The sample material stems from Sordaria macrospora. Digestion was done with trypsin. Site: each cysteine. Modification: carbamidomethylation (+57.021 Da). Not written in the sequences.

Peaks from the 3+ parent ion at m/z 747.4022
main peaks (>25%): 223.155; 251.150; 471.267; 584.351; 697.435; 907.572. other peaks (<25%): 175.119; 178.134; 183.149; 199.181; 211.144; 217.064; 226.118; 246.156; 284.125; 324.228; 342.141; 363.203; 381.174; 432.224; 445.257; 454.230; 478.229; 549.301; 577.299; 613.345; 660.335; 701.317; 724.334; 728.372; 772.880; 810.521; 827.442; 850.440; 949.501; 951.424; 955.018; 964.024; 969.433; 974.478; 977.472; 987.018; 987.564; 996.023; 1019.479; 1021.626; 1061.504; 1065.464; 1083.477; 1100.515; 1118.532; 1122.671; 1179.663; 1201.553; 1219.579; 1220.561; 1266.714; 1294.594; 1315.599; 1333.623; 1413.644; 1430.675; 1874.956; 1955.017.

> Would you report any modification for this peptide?
Affirmative: oxidation on M9.

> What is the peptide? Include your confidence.
HLPPPADVM(+15.99)SGTNPLLLPQAR [99%]

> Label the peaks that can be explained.
mz,ion
175.119,y1+
183.149,LP-CO internal
211.144,LP internal
223.155,a2+
226.118,PQ internal
246.156,y2+
251.150,b2+
284.125,PAD internal
324.228,PLL internal
363.203,PPPA internal
381.174,PPAD internal
445.257,b4+
471.267,y4+
478.229,PPPAD internal
577.299,PPPADV internal
584.351,y5+
613.345,b6+
697.435,y6+
728.372,b7+
810.521,y7+
827.442,b8+
907.572,y8+
974.478,b9+
987.018,y19-NH3++
1061.504,b10+
1100.515,b11-H2O+
1118.532,b11+
1122.671,y10+
1219.579,b12+
1266.714,y12+
1315.599,b13-H2O+
1333.623,b13+
1413.644,b14-NH3+
1430.675,b14+

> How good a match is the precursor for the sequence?
The calculated value is m/z 747.4001, and the resulting error is +2.9 ppm.